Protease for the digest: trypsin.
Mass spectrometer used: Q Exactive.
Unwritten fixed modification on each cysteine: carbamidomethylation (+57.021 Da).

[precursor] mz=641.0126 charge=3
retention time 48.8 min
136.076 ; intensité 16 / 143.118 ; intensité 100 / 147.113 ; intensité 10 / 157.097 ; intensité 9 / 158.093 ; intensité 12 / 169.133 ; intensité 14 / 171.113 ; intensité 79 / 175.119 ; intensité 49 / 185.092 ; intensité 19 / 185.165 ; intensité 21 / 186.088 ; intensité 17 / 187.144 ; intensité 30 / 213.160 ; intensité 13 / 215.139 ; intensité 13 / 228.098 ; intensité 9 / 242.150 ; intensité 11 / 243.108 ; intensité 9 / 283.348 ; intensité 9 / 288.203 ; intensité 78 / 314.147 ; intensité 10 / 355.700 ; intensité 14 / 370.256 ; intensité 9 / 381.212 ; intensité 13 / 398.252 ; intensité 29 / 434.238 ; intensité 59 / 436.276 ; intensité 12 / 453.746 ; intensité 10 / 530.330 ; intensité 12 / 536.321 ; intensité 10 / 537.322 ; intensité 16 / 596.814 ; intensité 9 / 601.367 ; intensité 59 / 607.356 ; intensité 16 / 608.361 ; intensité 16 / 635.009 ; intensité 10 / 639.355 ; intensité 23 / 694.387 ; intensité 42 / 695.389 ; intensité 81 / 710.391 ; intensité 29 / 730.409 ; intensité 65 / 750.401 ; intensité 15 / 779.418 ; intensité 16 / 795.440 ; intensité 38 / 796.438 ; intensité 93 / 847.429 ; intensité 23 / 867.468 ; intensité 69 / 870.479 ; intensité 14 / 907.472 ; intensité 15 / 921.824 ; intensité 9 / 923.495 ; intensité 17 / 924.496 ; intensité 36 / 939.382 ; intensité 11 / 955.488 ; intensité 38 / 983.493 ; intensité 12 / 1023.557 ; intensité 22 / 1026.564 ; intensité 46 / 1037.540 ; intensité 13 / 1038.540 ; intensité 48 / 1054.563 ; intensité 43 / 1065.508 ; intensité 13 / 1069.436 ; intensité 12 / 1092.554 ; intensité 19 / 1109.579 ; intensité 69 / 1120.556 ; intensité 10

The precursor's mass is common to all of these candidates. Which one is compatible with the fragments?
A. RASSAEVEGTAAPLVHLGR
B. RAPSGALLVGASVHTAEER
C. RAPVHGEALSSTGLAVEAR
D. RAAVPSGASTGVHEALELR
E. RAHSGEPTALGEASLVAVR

D, that is, RAAVPSGASTGVHEALELR. Count the b and y ions that match: 2 for A, 1 for B, 1 for C, 14 for D and 1 for E.

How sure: confident, 99%
Fragment assignments: 175.119 (y1) | 288.203 (y2) | 530.330 (y4) | 601.367 (y5) | 730.409 (y6) | 867.468 (y7) | 434.238 (y7++) | 1023.557 (y9) | 398.252 (b4) | 639.355 (b7) | 710.391 (b8) | 355.700 (b8++) | 955.488 (b11) | 1054.563 (b12) | 158.093 (y1-NH3) | 779.418 (b9-H2O) | 1037.540 (b12-NH3) | 370.256 (a4) | 1026.564 (a12) | 635.009 (precursor-H2O+++) | 242.150 (internal AAV)